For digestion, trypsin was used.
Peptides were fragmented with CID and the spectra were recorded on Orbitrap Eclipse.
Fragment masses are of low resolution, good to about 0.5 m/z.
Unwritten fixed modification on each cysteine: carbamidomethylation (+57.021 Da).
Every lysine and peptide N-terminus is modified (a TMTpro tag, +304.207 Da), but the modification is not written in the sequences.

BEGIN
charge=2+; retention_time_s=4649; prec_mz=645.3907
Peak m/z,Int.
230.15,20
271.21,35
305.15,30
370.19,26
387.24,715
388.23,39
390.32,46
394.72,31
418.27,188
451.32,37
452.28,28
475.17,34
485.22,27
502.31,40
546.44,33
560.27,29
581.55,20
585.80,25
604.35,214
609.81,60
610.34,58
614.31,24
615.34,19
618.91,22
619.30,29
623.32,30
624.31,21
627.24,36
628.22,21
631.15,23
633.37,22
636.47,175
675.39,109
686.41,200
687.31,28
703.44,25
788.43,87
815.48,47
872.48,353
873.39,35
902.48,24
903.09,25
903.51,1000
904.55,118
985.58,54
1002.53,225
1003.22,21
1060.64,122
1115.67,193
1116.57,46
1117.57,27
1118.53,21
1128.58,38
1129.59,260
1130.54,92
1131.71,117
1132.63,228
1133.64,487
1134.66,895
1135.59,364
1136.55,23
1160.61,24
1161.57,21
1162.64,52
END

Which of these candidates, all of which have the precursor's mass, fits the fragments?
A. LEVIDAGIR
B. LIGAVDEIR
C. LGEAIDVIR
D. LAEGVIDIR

Selected: C, LGEAIDVIR.

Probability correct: 99%
Assignments: 387.24: y3, 502.31: y4, 686.41: y6, 815.48: y7, 872.48: y8, 418.27: b1, 475.17: b2, 604.35: b3, 675.39: b4, 788.43: b5, 903.51: b6, 1002.53: b7, 1115.67: b8, 271.21: y2-17, 370.19: y3-17, 485.22: y4-17, 390.32: a1, 636.47: precursor-18^2+, 388.23: y3 M+1, 687.31: y6 M+1, 873.39: y8 M+1, 904.55: b6 M+1, 1116.57: b8 M+1